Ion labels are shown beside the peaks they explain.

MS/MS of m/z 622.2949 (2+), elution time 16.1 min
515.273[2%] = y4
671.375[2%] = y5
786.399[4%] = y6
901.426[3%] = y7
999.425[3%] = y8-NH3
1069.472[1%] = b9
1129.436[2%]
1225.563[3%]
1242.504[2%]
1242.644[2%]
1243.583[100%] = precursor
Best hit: [Carbamidomethyl]-GLDDDRGPWR (0.35)

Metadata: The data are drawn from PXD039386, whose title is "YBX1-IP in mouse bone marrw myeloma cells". The sample under study is from Mus musculus. Protease used: trypsin. Acquisition details: instrument Q Exactive HF, fragmentation CID.